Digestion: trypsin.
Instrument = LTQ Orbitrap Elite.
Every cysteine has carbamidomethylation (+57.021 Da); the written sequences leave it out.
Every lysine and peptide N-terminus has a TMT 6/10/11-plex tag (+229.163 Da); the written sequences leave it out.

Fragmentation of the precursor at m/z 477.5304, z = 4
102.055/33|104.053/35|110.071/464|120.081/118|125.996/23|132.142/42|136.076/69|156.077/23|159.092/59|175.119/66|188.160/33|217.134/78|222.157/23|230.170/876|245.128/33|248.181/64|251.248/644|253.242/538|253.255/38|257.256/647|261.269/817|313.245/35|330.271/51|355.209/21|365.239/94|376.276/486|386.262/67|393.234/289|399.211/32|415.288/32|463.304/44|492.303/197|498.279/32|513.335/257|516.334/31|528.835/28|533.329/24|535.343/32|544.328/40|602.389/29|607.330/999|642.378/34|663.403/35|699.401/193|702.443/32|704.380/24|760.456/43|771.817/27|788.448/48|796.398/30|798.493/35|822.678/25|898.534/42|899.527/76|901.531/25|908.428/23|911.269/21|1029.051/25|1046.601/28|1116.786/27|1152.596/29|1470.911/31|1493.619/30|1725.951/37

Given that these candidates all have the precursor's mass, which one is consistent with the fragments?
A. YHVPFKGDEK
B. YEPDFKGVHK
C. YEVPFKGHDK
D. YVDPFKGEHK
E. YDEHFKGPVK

It is D, YVDPFKGEHK. Counting the matched b and y ions gives 2 for A, 3 for B, 2 for C, 9 for D and 2 for E.

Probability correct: 0.99
Marked peaks:
607.330	b3
230.170	whole tag
376.276	y1
110.071	imm. H
393.234	b1
513.335	y2
492.303	b2
699.401	y4
120.081	imm. F
365.239	a1
136.076	imm. Y
788.448	int(PFKGE)
544.328	int(KGE)
642.378	y3
102.055	imm. E
602.389	int(PFK)
528.835	y5++
704.380	b4